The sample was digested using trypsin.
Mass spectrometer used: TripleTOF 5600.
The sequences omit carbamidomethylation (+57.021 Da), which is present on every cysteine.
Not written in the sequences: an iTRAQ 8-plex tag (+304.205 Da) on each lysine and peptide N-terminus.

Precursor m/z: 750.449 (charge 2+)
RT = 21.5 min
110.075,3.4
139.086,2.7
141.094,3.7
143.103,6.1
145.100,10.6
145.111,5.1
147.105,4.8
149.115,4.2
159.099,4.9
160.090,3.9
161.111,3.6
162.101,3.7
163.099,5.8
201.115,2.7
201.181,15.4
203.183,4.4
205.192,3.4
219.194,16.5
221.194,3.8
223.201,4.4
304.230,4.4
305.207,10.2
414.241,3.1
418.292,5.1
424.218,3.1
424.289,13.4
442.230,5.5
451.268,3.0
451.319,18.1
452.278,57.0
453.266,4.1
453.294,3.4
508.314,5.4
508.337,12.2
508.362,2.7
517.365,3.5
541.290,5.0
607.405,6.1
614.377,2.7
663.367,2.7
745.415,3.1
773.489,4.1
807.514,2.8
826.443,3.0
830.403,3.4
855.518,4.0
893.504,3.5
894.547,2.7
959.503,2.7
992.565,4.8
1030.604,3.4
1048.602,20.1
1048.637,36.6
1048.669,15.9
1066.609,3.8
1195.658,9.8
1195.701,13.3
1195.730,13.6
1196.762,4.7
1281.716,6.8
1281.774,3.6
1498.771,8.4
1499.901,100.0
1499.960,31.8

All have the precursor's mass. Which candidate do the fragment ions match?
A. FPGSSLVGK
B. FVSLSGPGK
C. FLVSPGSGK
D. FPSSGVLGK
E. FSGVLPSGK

FPGSSLVGK, candidate A. Looking at matched b and y ions, we get 9 for A, 5 for B, 5 for C, 5 for D and 5 for E.

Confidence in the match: very high, 99%
Peaks accounted for: a1 (424.29) | int(PGSSL) (442.23) | y1 (451.32) | b1 (452.28) | y2 (508.34) | y3 (607.41) | y5 (807.51) | b6 (893.50) | y6 (894.55) | b7 (992.57) | y8-18 (1030.60) | y8 (1048.64) | precursor (1499.90)